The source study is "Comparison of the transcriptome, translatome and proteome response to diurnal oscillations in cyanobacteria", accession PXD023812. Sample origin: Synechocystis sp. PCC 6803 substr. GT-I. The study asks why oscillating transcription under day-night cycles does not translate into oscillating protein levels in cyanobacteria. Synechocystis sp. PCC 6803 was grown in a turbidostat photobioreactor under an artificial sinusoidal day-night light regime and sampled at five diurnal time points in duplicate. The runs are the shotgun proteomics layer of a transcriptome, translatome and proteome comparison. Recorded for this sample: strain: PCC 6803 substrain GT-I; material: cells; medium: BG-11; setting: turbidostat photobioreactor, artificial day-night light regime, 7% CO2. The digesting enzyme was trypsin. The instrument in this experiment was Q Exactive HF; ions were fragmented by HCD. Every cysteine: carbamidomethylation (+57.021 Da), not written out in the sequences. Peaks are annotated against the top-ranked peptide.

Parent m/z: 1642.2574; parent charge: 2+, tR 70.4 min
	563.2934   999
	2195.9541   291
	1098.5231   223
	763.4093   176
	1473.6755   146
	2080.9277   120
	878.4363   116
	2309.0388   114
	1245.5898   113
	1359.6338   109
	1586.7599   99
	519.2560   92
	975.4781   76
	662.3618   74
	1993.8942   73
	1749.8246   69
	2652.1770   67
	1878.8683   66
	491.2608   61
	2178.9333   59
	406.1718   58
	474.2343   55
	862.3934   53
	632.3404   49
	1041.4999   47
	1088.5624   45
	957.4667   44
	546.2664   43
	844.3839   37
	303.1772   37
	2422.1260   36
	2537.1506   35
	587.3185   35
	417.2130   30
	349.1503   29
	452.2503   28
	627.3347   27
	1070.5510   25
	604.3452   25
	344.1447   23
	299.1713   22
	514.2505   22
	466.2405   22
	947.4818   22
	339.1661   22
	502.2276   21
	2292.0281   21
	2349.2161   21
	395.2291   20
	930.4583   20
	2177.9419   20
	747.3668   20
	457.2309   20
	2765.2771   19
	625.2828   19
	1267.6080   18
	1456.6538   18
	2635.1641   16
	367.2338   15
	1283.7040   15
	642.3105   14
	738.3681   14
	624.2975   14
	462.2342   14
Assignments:
| m/z | ion |
|---|---|
| 303.18 | y2 |
| 466.24 | y3 |
| 563.29 | y4 |
| 662.36 | y5 |
| 763.41 | y6 |
| 878.44 | y7 |
| 1041.50 | y8 |
| 1098.52 | y9 |
| 1245.59 | y10 |
| 1359.63 | y11 |
| 1473.68 | y12 |
| 1586.76 | y13 |
| 1749.82 | y14 |
| 1878.87 | y15 |
| 1993.89 | y16 |
| 2080.93 | y17 |
| 2195.95 | y18 |
| 2309.04 | y19 |
| 2422.13 | y20 |
| 2537.15 | y21 |
| 2652.18 | y22 |
| 2765.28 | y23 |
| 349.15 | b3 |
| 406.17 | b4 |
| 519.26 | b5 |
| 632.34 | b6 |
| 747.37 | b7 |
| 862.39 | b8 |
| 975.48 | b9 |
| 1088.56 | b10 |
| 546.27 | y4-17 |
| 1456.65 | y12-17 |
| 2177.94 | y18-18 |
| 2178.93 | y18-17 |
| 2292.03 | y19-17 |
| 2635.16 | y22-17 |
| 502.23 | b5-17 |
| 844.38 | b8-18 |
| 957.47 | b9-18 |
| 1070.55 | b10-18 |
| 491.26 | a5 |
| 604.35 | a6 |
| 947.48 | a9 |
| 299.17 | QGL internal |
| 344.14 | IDD internal |
| 457.23 | LIDD internal |
| 462.23 | YQGL internal |
Plausible peptides: {"GYQGLIDDLLN[Deamidated]SDEYLNNFGYDTVPYQR": 0.99}
Formula: C147H211N35O51; Precursor mass error: +0.3 ppm; Matched intensity: 91%; Cleavages seen: 24 of 27; Organism: Synechocystis sp.; Order not shown by the fragments: G1-Q3, Q27-R28